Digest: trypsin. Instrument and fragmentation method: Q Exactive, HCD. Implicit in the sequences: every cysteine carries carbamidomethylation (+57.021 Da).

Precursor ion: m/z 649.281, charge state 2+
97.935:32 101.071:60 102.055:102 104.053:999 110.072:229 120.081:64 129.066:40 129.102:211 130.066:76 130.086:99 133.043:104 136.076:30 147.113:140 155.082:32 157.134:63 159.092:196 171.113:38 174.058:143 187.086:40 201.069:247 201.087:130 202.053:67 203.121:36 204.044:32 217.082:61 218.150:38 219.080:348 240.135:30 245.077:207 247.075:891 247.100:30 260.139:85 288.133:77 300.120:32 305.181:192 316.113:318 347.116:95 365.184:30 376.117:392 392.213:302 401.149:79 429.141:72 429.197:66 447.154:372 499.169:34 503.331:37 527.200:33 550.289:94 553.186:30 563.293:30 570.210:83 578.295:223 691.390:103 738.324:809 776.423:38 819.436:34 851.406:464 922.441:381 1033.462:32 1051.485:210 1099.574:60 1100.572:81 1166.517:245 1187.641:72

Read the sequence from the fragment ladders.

The uncharged mass of the precursor at m/z 649.281 (2+) is 1296.547 Da.

y ladder as read from the C-terminus, with water plus a proton (19.018) as the base:
y1 147.113: +128.095 = K
y2 218.150: +71.037 = A
y3 305.181: +87.031 = S
y4 392.213: +87.032 = S
y5 578.295: +186.082 = W
y6 738.324: +160.029 = C(+57.02)
y7 851.406: +113.082 = L/I
y8 922.441: +71.035 = A
y9 1051.485: +129.044 = E
y10 1166.517: +115.032 = D
Taking the last y ion from MH+ leaves 131.04 = M

b series, read from the N-terminus, beginning at a proton (1.007):
b2 247.075: +246.068 = a gap (could be D + M, in either order)
b3 376.117: +129.042 = E
b4 447.154: +71.037 = A

Calculated mass 1296.548 Da; matched peptide MDEAICWSSAK. Caveat: nothing in these steps tells L from I.

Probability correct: 0.99
Peak identities: 104.053: Imm-M; 247.075: b2; 738.324: y6; 851.406: y7; 376.117: b3; 922.441: y8; 447.154: b4; 219.080: a2; 316.113: int DEA; 392.213: y4; 1166.517: y10; 578.295: y5; 129.102: y1-H2O; 1051.485: y9; 245.077: int DE; 159.092: Imm-W; 305.181: y3; 147.113: y1; 201.087: int EA; 133.043: Imm-C(cam); 102.055: Imm-E; 130.086: y1-NH3; 347.116: int CW; 429.141: b4-H2O; 429.197: int DEAI; 217.082: int DE-CO; 218.150: y2